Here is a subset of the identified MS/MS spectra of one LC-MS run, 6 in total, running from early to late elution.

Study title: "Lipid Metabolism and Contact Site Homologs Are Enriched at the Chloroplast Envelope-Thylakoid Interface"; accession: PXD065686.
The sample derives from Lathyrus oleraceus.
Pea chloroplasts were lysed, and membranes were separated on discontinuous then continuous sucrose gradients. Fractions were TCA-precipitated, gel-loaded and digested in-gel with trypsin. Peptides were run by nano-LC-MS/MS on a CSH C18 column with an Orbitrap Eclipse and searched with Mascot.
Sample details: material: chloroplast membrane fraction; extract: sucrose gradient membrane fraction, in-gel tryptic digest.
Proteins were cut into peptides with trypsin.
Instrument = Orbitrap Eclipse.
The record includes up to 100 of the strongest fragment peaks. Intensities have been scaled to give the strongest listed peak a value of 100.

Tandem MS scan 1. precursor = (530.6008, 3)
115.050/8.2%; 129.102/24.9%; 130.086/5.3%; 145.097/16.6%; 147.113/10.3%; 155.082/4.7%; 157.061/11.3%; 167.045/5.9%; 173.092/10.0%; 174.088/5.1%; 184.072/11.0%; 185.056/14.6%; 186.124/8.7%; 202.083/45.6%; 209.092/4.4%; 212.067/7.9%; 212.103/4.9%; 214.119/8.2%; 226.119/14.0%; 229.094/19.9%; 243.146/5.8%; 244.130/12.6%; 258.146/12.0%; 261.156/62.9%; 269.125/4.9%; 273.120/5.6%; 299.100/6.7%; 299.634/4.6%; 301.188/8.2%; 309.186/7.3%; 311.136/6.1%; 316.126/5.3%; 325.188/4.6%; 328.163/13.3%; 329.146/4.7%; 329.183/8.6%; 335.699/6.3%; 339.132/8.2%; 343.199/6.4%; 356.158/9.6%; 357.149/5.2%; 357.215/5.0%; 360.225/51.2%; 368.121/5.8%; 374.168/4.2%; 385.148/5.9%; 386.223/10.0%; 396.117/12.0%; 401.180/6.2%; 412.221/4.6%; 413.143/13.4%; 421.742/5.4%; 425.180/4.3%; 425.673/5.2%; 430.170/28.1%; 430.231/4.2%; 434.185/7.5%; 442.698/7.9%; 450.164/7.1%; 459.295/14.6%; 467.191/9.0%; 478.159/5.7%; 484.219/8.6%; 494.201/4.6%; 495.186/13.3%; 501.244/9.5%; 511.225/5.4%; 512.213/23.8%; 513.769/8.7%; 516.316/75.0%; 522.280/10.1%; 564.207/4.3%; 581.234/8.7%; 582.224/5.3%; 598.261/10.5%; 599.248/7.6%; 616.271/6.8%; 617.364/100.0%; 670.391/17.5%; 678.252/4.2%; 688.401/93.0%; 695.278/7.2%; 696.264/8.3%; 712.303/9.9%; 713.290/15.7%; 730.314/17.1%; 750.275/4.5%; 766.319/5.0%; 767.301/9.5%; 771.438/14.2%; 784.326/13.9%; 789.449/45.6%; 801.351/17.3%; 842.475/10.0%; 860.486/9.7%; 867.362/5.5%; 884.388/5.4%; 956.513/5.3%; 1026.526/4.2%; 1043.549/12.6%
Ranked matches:
- SNNNVSNATATGVVNK (very strong)
Elemental formula: C63H108N22O26; Bonds covered: 13 of 15; Observed mass: 1588.781 Da
Marked peaks:
y1-18	129.10
y1-17	130.09
internal-AT-28	145.10
y1	147.11
internal-AT-18	155.08
internal-AT	173.09
a2	174.09
b2-18	184.07
b2-17	185.06
internal-NV-28	186.12
b2	202.08
internal-NV	214.12
internal-NN	229.09
y2-18	243.15
y2-17	244.13
internal-TGV	258.15
y2	261.16
internal-SNA	273.12
b3-17	299.10
y6^2+	309.19
b3	316.13
internal-NNV	328.16
internal-ATGV	329.18
y7-18^2+	335.70
y3-17	343.20
internal-TGVV	357.22
y3	360.23
internal-SNAT	374.17
y8-18^2+	386.22
b4-17	413.14
y9-18^2+	421.74
b4	430.17
y4	459.30
b5-18	511.23
b5-17	512.21
y5	516.32
y11-18^2+	522.28
b6-18	598.26
b6-17	599.25
b6	616.27
y6	617.36
y7-18	670.39
y7	688.40
b7-18	712.30
b7-17	713.29
b7	730.31
y8-18	771.44
b8-17	784.33
y8	789.45
b8	801.35
y9-18	842.48
y9	860.49
b9-18	884.39
y10-18	956.51
y11-18	1043.55

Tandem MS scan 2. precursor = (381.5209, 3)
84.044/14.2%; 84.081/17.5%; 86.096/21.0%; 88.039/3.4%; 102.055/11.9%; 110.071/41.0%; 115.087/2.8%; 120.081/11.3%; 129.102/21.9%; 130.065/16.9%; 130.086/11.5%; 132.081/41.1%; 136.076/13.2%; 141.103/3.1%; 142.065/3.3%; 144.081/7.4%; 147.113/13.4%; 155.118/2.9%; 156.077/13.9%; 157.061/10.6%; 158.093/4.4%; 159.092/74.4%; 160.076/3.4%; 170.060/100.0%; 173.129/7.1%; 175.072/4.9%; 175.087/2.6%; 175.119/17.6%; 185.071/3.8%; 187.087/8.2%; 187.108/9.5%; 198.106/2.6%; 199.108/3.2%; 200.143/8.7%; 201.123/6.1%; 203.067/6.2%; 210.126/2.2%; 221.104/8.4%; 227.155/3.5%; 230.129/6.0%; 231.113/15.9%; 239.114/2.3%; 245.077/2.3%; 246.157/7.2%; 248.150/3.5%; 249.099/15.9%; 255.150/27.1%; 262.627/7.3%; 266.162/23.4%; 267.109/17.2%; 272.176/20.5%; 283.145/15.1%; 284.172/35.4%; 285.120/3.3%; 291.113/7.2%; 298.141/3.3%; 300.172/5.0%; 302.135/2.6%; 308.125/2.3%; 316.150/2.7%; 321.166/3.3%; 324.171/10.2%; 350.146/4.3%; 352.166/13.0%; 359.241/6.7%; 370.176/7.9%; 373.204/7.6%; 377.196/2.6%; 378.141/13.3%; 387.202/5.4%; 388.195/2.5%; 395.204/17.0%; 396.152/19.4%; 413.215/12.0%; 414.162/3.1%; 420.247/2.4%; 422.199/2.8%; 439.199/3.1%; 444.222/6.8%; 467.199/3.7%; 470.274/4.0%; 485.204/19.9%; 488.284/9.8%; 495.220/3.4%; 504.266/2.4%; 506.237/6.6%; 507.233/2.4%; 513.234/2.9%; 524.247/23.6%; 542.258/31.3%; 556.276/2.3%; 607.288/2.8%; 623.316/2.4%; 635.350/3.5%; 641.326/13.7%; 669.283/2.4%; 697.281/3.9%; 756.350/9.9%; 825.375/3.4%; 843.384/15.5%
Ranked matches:
- WLSDVEEHK (very strong)
Elemental formula: C51H75N13O17; Bonds covered: 7 of 8; Observed mass: 1141.541 Da
Marked peaks:
imm E-18	84.04
imm K-17	84.08
imm L/I	86.10
imm D	88.04
imm E	102.06
imm H	110.07
y1-18	129.10
y1-17	130.09
y1	147.11
imm W	159.09
y3-18^2+	198.11
y4-18^2+	262.63
y2-18	266.16
a2	272.18
y2	284.17
internal-LSD-18	298.14
b2	300.17
internal-SDV	302.14
internal-LSD	316.15
y5^2+	321.17
internal-EEH-18	378.14
b3	387.20
y3-18	395.20
internal-EEH	396.15
y3	413.22
y7^2+	422.20
internal-VEEH	495.22
y4-18	524.25
y4	542.26
y5-18	623.32
y5	641.33
y6	756.35
y7-18	825.38
y7	843.38

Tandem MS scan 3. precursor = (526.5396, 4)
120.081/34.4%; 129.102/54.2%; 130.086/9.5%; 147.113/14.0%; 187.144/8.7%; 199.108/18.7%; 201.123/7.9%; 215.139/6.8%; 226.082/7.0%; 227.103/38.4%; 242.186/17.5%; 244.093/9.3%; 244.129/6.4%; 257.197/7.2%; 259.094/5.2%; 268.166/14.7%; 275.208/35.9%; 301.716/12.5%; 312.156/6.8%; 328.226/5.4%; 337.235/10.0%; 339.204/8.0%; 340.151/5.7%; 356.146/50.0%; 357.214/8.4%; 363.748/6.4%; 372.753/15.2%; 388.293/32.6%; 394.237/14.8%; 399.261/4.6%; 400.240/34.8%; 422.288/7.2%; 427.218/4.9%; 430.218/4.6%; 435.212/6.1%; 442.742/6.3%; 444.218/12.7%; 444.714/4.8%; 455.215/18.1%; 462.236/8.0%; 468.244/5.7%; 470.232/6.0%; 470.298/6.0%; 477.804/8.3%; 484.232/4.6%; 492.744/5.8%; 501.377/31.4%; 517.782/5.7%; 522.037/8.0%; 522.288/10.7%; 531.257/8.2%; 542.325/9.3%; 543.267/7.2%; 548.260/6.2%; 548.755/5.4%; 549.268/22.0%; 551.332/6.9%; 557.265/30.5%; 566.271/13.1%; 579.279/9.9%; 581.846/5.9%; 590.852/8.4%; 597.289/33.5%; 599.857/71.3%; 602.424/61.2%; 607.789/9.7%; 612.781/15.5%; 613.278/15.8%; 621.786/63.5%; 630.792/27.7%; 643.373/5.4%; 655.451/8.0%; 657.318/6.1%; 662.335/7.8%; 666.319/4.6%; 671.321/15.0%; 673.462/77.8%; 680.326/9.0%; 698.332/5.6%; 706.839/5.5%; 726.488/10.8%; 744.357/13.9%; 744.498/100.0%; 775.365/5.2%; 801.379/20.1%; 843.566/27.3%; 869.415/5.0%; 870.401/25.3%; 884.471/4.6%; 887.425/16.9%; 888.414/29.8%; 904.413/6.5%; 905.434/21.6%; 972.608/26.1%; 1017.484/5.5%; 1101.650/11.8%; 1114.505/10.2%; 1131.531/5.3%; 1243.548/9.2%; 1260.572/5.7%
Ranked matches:
- QDIKEFGSPEEVAATLIKK (very strong)
Elemental formula: C94H155N23O31; Bonds covered: 13 of 18; Observed mass: 2102.129 Da
Marked peaks:
imm F	120.08
y1-18	129.10
y1-17	130.09
y1	147.11
internal-TL-28	187.14
internal-PE-28	199.11
internal-TL	215.14
b2-18	226.08
internal-PE	227.10
internal-IK	242.19
b2	244.09
internal-AAT	244.13
y2-18	257.20
internal-EE	259.09
y2	275.21
y5^2+	301.72
y6-18^2+	328.23
y6^2+	337.24
b3-17	340.15
internal-PEE	356.15
internal-DIK	357.21
y7-18^2+	363.75
y7^2+	372.75
y3	388.29
internal-ATLI	399.26
y11^3+	400.24
y8^2+	422.29
b8-18^2+	444.22
b8-17^2+	444.71
internal-PEEV	455.22
internal-KEFG	462.24
b4-17	468.24
y9-18^2+	477.80
b9-18^2+	492.74
y4	501.38
precursor-18^4+	522.04
precursor-17^4+	522.29
y10-18^2+	542.33
y10^2+	551.33
b10-18^2+	557.27
b10^2+	566.27
y11-18^2+	590.85
b5-17	597.29
y11^2+	599.86
y5	602.42
b11-18^2+	621.79
b11^2+	630.79
y12^2+	643.37
y6-18	655.45
b12-18^2+	671.32
y6	673.46
b12^2+	680.33
b13-18^2+	706.84
y7-18	726.49
b6-17	744.36
y7	744.50
b7-17	801.38
y8	843.57
b8-18	887.43
b8-17	888.41
b8	905.43
y9	972.61
y10	1101.65
b10-17	1114.51
b10	1131.53
b11-17	1243.55
b11	1260.57

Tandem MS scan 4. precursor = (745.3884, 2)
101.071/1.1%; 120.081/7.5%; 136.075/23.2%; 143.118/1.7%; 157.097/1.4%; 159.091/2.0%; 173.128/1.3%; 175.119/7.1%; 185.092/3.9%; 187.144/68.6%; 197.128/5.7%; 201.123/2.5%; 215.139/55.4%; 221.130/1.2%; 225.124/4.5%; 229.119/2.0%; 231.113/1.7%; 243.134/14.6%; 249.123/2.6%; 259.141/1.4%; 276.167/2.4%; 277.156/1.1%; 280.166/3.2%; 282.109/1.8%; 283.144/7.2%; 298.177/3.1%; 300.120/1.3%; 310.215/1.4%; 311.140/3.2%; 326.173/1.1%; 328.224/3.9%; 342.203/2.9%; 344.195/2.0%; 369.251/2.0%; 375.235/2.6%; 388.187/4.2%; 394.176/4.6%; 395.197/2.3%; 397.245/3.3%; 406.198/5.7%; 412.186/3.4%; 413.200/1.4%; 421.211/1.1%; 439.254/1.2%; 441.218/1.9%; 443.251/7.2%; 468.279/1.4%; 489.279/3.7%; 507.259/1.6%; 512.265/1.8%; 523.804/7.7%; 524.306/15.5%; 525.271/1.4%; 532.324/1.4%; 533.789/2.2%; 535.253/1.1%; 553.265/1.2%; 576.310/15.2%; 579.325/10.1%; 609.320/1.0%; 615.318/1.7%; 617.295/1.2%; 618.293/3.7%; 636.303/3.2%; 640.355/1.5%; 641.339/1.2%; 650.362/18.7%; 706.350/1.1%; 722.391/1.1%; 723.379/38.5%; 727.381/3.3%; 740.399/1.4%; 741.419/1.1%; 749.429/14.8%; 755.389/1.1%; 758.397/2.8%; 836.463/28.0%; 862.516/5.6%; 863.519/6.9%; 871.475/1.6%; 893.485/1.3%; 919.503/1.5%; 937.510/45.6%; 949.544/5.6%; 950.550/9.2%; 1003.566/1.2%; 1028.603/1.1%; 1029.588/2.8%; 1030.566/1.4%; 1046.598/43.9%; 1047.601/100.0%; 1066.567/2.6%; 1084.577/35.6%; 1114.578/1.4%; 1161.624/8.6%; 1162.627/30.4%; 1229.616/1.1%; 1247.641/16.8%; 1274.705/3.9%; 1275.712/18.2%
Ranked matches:
- ELYFTLFSNVTR (very strong)
Elemental formula: C70H104N16O20; Bonds covered: 10 of 11; Observed mass: 1488.762 Da
Marked peaks:
imm F	120.08
imm Y	136.08
y1	175.12
a2	215.14
b2-18	225.12
b2	243.13
y2-17	259.14
y2	276.17
y3	375.24
b3-18	388.19
internal-YFT-18	394.18
b3	406.20
internal-YFT	412.19
y4	489.28
a4	525.27
y9-18^2+	533.79
b4-18	535.25
b4	553.27
y5	576.31
y10-18^2+	615.32
b5-18	636.30
y6-17	706.35
y6	723.38
y7	836.46
y8-18	919.50
y8	937.51
y9-18	1066.57
y9	1084.58
y10	1247.64
Further peaks fit a co-eluting peptide: TLLDPSLVAGFTVR/2 at m/z 744.92, with b3 328.22, b4 443.25, y5 579.33, y6 650.36, y7 749.43, y8 862.52, y9 949.54, y10 1046.60, y11 1161.62, y12 1274.71

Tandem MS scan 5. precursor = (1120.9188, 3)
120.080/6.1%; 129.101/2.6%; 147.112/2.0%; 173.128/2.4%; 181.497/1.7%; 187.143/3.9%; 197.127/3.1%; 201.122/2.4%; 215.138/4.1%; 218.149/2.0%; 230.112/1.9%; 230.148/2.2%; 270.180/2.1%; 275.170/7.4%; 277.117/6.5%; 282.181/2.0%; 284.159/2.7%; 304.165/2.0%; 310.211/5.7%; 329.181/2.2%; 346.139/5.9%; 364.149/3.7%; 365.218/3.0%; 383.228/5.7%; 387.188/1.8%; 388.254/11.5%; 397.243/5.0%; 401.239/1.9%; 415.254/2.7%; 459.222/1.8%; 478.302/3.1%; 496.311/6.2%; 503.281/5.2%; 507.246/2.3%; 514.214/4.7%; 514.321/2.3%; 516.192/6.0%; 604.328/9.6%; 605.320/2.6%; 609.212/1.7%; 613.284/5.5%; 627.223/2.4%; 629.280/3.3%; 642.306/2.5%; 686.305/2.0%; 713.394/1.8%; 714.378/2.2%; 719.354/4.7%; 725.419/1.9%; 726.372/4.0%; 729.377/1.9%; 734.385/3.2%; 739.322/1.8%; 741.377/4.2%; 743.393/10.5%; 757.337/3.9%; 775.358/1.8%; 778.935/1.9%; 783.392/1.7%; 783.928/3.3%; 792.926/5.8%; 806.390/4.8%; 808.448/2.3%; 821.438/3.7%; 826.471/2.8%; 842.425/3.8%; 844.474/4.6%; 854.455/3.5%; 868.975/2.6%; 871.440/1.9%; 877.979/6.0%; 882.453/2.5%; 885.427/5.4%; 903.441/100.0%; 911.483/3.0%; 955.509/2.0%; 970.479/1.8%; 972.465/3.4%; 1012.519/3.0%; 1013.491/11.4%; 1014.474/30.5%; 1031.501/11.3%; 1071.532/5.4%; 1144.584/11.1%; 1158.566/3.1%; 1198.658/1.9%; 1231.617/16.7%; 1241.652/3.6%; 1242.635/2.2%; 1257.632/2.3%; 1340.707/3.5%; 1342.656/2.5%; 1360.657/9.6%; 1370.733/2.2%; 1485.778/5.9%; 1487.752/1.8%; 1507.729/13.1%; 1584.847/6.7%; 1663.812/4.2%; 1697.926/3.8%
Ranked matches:
- ITLSVTQTKPETGEVIGVFESIQPSDTDLGAK (very strong)
Elemental formula: C147H242N36O53; Bonds covered: 23 of 31; Observed mass: 3359.735 Da
Marked peaks:
imm F	120.08
y1-18	129.10
y1	147.11
a2	187.14
b2-18	197.13
y2-17	201.12
b2	215.14
y2	218.15
internal-TQ	230.11
internal-TK	230.15
internal-VIG	270.18
y3	275.17
internal-FE	277.12
internal-GVF	304.17
b3-18	310.21
internal-VTQ	329.18
internal-FES-18	346.14
internal-FES	364.15
internal-TGEV	387.19
y4	388.25
b4-18	397.24
internal-TLSV	401.24
b4	415.25
b5-18	496.31
y5	503.28
y10-18^2+	507.25
internal-PETGE	514.21
b5	514.32
internal-PSDTD	516.19
y6	604.33
internal-PETGEV	613.28
internal-PSDTDL	629.28
y7	719.35
b7-18	725.42
b14-18^2+	734.39
b14^2+	743.39
b15-18^2+	783.93
b15^2+	792.93
y8	806.39
b8-18	826.47
b8	844.47
b17-18^2+	868.98
b17^2+	877.98
y9-18	885.43
y9	903.44
y10-18	1013.49
y10-17	1014.47
y10	1031.50
y11	1144.58
b11	1198.66
y12	1231.62
y13-18	1342.66
y13	1360.66
b14	1485.78
y14	1507.73
b15	1584.85
y16	1663.81
b16	1697.93

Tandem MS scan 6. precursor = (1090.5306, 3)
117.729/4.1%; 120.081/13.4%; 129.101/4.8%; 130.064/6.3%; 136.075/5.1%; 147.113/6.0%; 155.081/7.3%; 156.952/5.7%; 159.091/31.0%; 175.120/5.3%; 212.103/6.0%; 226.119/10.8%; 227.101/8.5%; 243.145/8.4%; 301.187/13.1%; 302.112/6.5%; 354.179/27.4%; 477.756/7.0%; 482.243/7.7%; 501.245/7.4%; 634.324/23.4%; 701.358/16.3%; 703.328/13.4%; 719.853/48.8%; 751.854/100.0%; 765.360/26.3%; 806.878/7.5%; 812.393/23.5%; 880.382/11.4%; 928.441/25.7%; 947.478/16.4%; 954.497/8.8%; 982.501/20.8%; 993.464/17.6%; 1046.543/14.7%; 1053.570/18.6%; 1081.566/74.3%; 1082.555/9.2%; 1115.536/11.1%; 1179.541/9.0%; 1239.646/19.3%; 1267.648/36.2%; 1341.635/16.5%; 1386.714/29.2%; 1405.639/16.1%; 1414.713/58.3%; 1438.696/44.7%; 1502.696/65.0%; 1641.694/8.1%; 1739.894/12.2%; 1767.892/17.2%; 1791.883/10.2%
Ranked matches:
- VRQPESDGLVWFPGAQPPEWLDGTM[Oxidation]IGDR (strong)
Elemental formula: C146H217N39O45S; Bonds covered: 12 of 28; Observed mass: 3268.570 Da
Marked peaks:
b2-17^2+	120.08
internal-PG	155.08
imm W	159.09
y1	175.12
internal-QP	226.12
internal-PE	227.10
internal-PGAQ	354.18
b11^2+	634.32
y7-64	701.36
y12^2+	703.33
y13-64^2+	719.85
y13^2+	751.85
y7	765.36
y14-18^2+	806.88
b7	812.39
y8	880.38
y17^2+	928.44
b9	982.50
y9	993.46
a10	1053.57
b10	1081.57
y10	1179.54
a11	1239.65
b11	1267.65
a12	1386.71
y12	1405.64
b12	1414.71
y13-64	1438.70
y13	1502.70
a16	1739.89
b16	1767.89
y17-64	1791.88